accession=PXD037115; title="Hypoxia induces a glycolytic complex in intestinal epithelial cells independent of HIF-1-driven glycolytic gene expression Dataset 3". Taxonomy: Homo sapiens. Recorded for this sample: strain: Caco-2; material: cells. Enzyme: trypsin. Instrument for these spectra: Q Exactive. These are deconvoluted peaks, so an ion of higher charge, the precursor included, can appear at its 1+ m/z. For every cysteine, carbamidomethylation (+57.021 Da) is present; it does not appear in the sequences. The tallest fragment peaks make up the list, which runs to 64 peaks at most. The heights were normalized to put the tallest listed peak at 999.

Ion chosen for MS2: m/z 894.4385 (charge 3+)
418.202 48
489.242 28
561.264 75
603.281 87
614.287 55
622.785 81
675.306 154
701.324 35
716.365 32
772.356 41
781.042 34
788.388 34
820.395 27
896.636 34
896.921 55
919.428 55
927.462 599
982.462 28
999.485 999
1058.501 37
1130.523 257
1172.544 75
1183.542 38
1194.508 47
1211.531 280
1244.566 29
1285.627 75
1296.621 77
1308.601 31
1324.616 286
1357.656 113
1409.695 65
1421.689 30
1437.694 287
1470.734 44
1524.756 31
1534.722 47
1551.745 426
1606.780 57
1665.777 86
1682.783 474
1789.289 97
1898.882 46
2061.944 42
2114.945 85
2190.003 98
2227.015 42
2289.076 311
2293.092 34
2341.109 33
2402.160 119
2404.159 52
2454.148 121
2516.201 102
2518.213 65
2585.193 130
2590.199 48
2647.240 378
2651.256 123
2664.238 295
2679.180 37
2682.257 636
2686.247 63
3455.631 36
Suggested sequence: FQGQRVSAWELINSEYFSEGRR with a sodium ion in place of a proton (+21.982 Da) (unlocalised)
ID confidence: 0.40
Other possibilities: none
Precursor neutral mass: 2680.294 Da
Marked peaks:
622.79  y_10++
1130.52  y_9+
1244.57  y_10+
1357.66  y_11+
1470.73  y_12+
1534.72  b_13-NH3+
1551.75  b_13+
2516.20  y_21-H2O+